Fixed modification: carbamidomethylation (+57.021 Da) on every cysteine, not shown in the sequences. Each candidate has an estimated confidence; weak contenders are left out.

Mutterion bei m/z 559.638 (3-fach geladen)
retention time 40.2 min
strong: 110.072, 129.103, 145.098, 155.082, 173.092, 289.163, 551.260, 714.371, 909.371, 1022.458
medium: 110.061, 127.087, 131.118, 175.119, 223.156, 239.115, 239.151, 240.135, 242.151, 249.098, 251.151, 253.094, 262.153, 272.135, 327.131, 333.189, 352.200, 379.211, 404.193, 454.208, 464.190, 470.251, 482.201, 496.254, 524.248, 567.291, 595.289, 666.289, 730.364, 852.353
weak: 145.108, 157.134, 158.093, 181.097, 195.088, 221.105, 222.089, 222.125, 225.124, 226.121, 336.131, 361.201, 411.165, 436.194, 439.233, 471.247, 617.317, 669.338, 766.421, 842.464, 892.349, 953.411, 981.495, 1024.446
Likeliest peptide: HLQGSALQKPFHASR (99%)
Modified residues: none
Calculated mass: 1675.8907 Da
Protein match: Coiled-coil domain-containing protein 22 (CCDC22, O60826)
Peak labels: 714.371: y6, 110.072: H immonium, 251.151: b2, 175.119: y1, 333.189: y3, 470.251: y4, 223.156: a2, 379.211: b3, 262.153: y2, 617.317: y5, 361.201: b3-18, 158.093: y1-17, 842.464: y7

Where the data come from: Sample origin: Homo sapiens. Fragmentation method: HCD.